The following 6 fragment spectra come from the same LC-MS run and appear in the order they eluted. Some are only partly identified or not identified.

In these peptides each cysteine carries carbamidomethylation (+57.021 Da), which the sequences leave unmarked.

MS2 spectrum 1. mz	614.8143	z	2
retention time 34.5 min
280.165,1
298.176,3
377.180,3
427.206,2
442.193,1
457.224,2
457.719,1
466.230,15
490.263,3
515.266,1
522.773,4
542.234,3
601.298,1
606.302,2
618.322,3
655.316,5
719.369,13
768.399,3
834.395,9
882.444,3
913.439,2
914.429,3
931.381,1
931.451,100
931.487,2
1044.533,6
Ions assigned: 931.451 y8 | 466.230 y8^2 | 719.369 y6 | 834.395 y7 | 1044.533 y9 | 522.773 y9^2 | 298.176 b3 | 618.322 y5 | 914.429 y8-NH3 | 457.224 y8-H2O^2 | 913.439 y8-H2O | 606.302 prec-NH3^2 | 280.165 b3-H2O | 457.719 y8-NH3^2 | 601.298 y5-NH3
Putative peptide: SPIPDTNLSER
Conf.: very high
Theoretical neutral mass: 1227.6095 Da | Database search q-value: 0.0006

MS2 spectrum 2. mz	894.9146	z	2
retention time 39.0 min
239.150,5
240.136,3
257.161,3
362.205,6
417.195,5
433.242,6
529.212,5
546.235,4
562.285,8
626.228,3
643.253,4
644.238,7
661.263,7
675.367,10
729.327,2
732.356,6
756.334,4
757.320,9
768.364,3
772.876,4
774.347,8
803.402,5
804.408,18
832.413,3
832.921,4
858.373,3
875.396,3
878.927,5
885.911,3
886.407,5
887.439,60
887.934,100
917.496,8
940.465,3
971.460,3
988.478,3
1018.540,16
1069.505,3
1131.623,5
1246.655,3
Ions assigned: 886.407 prec-NH3^2 | 803.402 y7 | 772.876 y14^2 | 940.465 y8 | 885.911 prec-H2O^2 | 1069.505 y9 | 257.161 y2-NH3
Putative peptide: DEFGSAIEHSEQANVR
Conf.: high
Theoretical neutral mass: 1787.8075 Da | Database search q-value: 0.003

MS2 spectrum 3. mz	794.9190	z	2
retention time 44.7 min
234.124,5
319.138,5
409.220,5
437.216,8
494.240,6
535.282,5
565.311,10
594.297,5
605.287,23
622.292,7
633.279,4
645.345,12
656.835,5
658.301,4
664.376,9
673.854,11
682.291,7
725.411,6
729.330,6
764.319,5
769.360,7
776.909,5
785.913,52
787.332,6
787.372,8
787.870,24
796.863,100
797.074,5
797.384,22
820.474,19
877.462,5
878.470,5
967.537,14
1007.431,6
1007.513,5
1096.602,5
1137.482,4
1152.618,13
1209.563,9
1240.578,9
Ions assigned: 785.913 prec-H2O^2 | 820.474 y7 | 967.537 y8 | 1152.618 y10 | 645.345 y11^2 | 673.854 y12^2 | 565.311 y4 | 664.376 y5 | 437.216 b4 | 622.292 b6 | 769.360 b7 | 494.240 b5 | 409.220 a4 | 594.297 b11^2 | 1007.513 b10-NH3
Putative peptide: ELGHGQFGVVYQVR
Conf.: very high
Theoretical neutral mass: 1587.8158 Da | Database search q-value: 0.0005

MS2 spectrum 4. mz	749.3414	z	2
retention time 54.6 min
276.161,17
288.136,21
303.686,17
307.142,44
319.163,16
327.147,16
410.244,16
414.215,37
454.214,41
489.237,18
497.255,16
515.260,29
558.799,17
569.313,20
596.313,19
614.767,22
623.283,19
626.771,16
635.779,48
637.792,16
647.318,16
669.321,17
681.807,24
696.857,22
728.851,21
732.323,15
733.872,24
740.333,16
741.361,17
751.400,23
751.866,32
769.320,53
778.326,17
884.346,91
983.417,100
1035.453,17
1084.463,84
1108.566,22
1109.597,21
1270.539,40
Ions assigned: 983.417 y8 | 884.346 y7 | 1084.463 y9 | 769.320 y6 | 635.779 y10^2 | 307.142 y2 | 454.214 y3 | 1270.539 y10 | 414.215 b4 | 515.260 b5 | 288.136 int(WT) | 596.313 b6-H2O | 497.255 b5-H2O | 740.333 prec-H2O^2 | 626.771 y10-H2O^2
Putative peptide: GAVWTVDEGEFCK
Conf.: very high
Theoretical neutral mass: 1496.6606 Da | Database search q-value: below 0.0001

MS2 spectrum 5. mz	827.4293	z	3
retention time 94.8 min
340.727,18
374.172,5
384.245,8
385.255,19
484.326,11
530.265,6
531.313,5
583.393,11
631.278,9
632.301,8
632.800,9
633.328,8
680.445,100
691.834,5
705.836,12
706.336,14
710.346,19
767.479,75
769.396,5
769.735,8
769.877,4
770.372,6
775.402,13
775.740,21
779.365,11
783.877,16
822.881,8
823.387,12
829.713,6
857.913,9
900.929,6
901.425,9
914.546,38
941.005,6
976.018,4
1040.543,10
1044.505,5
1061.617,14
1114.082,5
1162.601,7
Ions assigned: 680.445 y6 | 767.479 y7 | 914.546 y8 | 775.740 y20^3 iso1 | 710.346 b13^2 | 385.255 y3 | 340.727 y6^2 | 783.877 b14^2 | 1061.617 y9 | 775.402 y20^3 | 583.393 y5 | 484.326 y4 | 1040.543 y18^2 | 901.425 b16^2 iso1 | 631.278 int(PFEAGE) | 384.245 y7^2 | 1162.601 y20^2 | 530.265 b5 | 900.929 b16^2 | 374.172 int(PFE) | 1044.505 b10 | 531.313 y9^2 | 1114.082 y19^2 | 976.018 y17^2
Putative peptide: GVPFEAGEKEVFEFFSPVVPIR
Conf.: very high
Theoretical neutral mass: 2479.2787 Da | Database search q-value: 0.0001

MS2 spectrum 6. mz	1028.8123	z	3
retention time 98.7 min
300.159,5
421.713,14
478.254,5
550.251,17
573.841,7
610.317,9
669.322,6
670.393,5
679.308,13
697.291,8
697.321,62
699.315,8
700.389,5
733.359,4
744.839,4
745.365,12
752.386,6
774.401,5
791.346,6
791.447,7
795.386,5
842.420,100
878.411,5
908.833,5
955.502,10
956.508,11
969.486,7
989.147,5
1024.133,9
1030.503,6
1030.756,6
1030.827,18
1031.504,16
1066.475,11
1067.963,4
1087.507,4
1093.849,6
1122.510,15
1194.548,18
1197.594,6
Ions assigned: 842.420 y8 | 697.321 b6 | 1194.548 y22^2 | 550.251 b5 | 421.713 y8^2 | 679.308 b6-H2O | 745.365 y7 | 956.508 y9 iso1 | 955.502 y9 | 669.322 a6 | 878.411 y16-H2O^2 | 478.254 y9^2
Putative peptide: SDSLFFPPMTTSMDNLMDVIPGPMSPTR
Conf.: low

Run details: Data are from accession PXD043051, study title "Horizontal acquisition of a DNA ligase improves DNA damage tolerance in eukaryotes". The sample was obtained from Adineta vaga. Experimental condition: material: whole animal soluble protein extract. Proteins were proteolysed with trypsin. The spectra were recorded on timsTOF Pro.